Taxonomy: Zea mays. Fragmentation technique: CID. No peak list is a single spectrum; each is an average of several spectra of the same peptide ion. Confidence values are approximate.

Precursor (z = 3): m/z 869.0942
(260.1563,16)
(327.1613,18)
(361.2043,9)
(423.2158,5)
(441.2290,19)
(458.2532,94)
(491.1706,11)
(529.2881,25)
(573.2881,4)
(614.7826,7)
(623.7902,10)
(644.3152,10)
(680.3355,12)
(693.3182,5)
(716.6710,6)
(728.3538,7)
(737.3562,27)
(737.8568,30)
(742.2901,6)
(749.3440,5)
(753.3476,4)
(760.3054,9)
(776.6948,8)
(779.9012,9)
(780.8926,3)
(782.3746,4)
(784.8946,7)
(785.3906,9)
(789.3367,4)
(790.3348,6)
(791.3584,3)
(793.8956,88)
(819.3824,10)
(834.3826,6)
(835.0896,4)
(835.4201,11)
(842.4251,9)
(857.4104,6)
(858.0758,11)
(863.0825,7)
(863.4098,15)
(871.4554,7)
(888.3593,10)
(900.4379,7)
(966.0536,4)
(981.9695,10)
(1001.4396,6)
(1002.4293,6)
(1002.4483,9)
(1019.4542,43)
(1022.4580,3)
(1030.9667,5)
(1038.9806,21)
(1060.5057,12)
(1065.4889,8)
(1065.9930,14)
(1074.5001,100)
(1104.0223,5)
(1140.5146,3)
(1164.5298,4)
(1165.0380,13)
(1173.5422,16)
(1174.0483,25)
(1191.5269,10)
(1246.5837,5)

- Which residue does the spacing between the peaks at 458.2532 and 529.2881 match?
  Measured gap 71.0349 versus residue mass 71.0371: a match to alanine (A).

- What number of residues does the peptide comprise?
  The peptide has 24 residues.

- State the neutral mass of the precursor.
  In daltons, 2604.261, from (m/z − 1.00728) × 3.

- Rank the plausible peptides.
  EGAHTAVSHGLWLNIPDYDAPTQL
Probability correct: 99%
Competing matches: n/a

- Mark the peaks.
  260.1563 (y2); 327.1613 (int(PTQ)); 361.2043 (y3); 441.2290 (y4-NH3); 458.2532 (y4); 491.1706 (int(PDYD)); 529.2881 (y5); 614.7826 (b12-H2O²⁺); 623.7902 (b12²⁺); 644.3152 (y6); 680.3355 (b13²⁺); 728.3538 (b14-H2O²⁺); 737.3562 (b14²⁺); 737.8568 (b14²⁺ M+1); 753.3476 (b8); 784.8946 (b15-H2O²⁺); 785.3906 (b15-NH3²⁺); 793.8956 (b15²⁺); 842.4251 (b16²⁺); 863.0825 (prec-H2O³⁺); 863.4098 (prec-NH3³⁺); 1001.4396 (y9-H2O); 1002.4293 (y9-NH3); 1019.4542 (y9); 1038.9806 (b19²⁺); 1060.5057 (b11); 1065.4889 (b20-H2O²⁺); 1065.9930 (b20-NH3²⁺); 1074.5001 (b20²⁺); 1164.5298 (b22-H2O²⁺); 1165.0380 (b22-NH3²⁺); 1173.5422 (b22²⁺); 1174.0483 (b22²⁺ M+1); 1246.5837 (b12)